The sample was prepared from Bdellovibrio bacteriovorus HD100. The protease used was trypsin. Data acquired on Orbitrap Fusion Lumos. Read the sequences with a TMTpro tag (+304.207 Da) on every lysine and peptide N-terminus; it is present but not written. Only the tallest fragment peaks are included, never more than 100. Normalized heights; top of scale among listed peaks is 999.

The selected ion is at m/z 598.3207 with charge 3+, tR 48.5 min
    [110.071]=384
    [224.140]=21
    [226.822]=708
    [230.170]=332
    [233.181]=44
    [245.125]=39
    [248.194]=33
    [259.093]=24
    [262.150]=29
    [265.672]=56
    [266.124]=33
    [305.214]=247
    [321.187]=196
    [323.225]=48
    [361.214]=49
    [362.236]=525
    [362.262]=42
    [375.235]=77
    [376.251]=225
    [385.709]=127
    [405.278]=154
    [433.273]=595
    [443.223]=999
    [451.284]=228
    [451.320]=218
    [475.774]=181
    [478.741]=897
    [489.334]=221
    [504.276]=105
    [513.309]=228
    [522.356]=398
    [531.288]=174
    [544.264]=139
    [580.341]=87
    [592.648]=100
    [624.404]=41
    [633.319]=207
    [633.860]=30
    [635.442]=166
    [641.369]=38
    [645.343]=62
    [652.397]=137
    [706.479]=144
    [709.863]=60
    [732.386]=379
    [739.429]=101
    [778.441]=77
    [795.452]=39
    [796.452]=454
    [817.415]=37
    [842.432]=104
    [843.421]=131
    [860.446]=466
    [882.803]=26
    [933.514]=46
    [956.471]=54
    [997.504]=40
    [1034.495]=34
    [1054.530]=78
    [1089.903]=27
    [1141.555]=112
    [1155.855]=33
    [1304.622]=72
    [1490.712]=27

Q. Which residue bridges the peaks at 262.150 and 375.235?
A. The separation is 113.085, consistent with leucine or isoleucine (L/I) at residue mass 113.084.

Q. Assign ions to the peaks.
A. y2 (262.15) | y3 (375.24) | y4 (504.28) | y5 (633.32) | y6 (732.39) | y7 (860.45) | y8 (997.50) | y9 (1054.53) | y10 (1141.56) | y11 (1304.62) | b1 (376.25) | b2 (489.33) | b3 (652.40) | b4 (739.43) | b5 (796.45) | b6 (933.51) | b7++ (531.29) | b9++ (645.34) | b10++ (709.86) | y2-NH3 (245.13) | y7-H2O (842.43) | y7-NH3 (843.42) | b5-H2O (778.44) | a3 (624.40) | precursor-NH3+++ (592.65) | immonium H (110.07) | cleaved tag (305.21)

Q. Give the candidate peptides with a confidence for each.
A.
1. ALYSGHQVEEISR (firm)

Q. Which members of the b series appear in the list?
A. b1, b2, b3, b4, b5, b6, b7, b9 and b10.

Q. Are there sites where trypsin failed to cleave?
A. Count: 0.

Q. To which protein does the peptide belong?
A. Schlafen group 3-like DNA/RNA helicase domain-containing protein (Bd2676, Q6MJU2), residues 193 to 205.

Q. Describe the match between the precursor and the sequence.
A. The computed m/z is 598.3219; the error is therefore -2.1 ppm.